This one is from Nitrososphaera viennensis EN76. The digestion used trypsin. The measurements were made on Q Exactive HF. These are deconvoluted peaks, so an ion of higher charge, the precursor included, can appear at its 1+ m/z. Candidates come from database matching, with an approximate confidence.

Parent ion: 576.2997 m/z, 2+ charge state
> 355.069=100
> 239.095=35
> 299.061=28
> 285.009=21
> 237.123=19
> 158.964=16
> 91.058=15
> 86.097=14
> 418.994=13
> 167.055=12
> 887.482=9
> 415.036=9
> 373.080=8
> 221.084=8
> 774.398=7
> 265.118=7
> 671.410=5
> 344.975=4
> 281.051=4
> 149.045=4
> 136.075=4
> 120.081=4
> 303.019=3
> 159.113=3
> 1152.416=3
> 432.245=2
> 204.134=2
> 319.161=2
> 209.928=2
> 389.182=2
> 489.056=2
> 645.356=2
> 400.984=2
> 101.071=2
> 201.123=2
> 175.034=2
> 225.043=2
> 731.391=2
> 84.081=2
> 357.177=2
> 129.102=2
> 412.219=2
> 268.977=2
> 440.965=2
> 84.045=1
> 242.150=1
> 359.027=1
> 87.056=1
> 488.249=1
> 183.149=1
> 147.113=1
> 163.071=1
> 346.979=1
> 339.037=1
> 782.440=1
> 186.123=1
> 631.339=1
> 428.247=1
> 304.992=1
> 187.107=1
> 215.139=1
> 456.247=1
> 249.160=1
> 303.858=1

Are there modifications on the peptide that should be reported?
No, none to report.

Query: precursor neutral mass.
Take the m/z, subtract 1.00728, multiply what remains by 2, and you get 1150.585 Da.

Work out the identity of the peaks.
237.123 a(2), 86.097 imm(L/I), 887.482 y(8), 774.398 y(7), 265.118 b(2), 136.075 imm(Y), 432.245 y(4), 204.134 y(2), 319.161 y(3), 645.356 y(6), 84.081 imm(K-NH3), 129.102 y(1)-H2O, 84.045 imm(E-H2O), 87.056 imm(N), 147.113 y(1), 186.123 y(2)-H2O, 187.107 y(2)-NH3

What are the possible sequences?
TYIENVLDGK
Confidence: 99%
Competing matches: -

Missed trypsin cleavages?
No missed cleavages.

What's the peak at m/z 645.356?
What appears at m/z 645.356 is y(6), namely the last 6 residues (NVLDGK), charge 1+.